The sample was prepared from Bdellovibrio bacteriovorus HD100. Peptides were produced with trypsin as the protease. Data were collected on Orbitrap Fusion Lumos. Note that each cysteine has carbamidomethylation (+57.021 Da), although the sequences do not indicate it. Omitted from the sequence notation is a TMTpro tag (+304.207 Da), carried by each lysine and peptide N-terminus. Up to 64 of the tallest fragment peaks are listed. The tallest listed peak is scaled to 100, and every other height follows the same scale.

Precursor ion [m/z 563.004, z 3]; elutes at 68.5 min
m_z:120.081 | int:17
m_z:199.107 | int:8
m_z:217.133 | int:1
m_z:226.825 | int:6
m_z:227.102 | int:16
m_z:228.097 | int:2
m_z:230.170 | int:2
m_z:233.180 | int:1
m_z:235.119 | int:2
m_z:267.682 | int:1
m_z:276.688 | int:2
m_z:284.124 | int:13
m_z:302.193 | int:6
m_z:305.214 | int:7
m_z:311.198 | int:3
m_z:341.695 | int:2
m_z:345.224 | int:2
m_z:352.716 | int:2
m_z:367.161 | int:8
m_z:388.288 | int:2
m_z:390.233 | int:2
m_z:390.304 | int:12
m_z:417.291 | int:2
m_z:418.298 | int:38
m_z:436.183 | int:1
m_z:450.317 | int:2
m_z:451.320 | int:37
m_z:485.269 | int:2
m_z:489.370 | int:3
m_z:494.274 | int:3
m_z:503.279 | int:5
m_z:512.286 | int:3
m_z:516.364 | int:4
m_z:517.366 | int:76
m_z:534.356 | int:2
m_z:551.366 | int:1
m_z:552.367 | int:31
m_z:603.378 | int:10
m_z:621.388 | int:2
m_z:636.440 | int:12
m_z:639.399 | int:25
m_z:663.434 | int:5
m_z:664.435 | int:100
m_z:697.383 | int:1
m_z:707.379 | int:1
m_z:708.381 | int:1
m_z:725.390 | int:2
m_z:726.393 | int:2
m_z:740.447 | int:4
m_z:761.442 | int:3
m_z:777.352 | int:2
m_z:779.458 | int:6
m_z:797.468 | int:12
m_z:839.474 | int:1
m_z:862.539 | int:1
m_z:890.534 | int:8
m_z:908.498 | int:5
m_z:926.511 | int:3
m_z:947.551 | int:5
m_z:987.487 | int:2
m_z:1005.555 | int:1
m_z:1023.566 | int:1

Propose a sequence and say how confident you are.
IVFPEGTSTK (prob. 99%)

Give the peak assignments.
* 451.320 = y1
* 552.367 = y2
* 276.688 = y2++
* 639.399 = y3
* 740.447 = y4
* 797.468 = y5
* 926.511 = y6
* 1023.566 = y7
* 512.286 = y7++
* 418.298 = b1
* 517.366 = b2
* 664.435 = b3
* 890.534 = b5
* 947.551 = b6
* 534.356 = y2-H2O
* 267.682 = y2-H2O++
* 621.388 = y3-H2O
* 311.198 = y3-H2O++
* 779.458 = y5-H2O
* 390.233 = y5-H2O++
* 908.498 = y6-H2O
* 1005.555 = y7-H2O
* 503.279 = y7-H2O++
* 390.304 = a1
* 489.370 = a2
* 636.440 = a3
* 862.539 = a5
* 199.107 = internal PE-CO
* 227.102 = internal PE
* 284.124 = internal PEG
* 120.081 = imm(F)
* 305.214 = intact tag

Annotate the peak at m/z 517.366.
The ion b2 accounts for m/z 517.366: the first 2 residues (IV), charge 1+.